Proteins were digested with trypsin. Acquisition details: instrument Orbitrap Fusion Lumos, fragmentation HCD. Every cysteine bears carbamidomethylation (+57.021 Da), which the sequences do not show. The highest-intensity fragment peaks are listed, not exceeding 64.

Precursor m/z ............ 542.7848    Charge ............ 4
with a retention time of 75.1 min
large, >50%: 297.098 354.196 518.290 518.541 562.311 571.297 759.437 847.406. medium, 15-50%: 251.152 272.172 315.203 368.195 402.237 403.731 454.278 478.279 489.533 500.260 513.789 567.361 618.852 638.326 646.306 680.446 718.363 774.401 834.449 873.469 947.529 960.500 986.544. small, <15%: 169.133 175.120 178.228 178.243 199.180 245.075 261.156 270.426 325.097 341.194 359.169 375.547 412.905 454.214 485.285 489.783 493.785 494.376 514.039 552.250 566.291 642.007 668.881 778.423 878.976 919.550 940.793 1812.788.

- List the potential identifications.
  {"DSRPLS(ph)PVLHLVKDESPAK": "very strong, 98%"}

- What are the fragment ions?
  315.203: y3+, 341.194: internal SRP, 359.169: b3+, 368.195: b7-H3PO4++, 402.237: y4+, 412.905: y11+++, 454.278: internal SRPL, 478.279: y13+++, 493.785: y9++, 518.290: p-H3PO4++++, 518.541: p-H3PO4++++ iso1, 562.311: y10++, 618.852: y11++, 638.326: b6-H3PO4+, 646.306: y6+, 774.401: y7+, 834.449: b8-H3PO4+, 873.469: y8+, 947.529: b9-H3PO4+

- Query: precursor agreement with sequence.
  m/z calculated: 542.7832. Resulting error: +2.9 ppm.

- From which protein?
  SEC24 homolog B, COPII coat complex component (Sec24b, Q80ZX0), residues 1202 to 1220.

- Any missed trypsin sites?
  1 in total, after K13.

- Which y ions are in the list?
  y3, y4, y6, y7, y8, y9, y10, y11 and y13.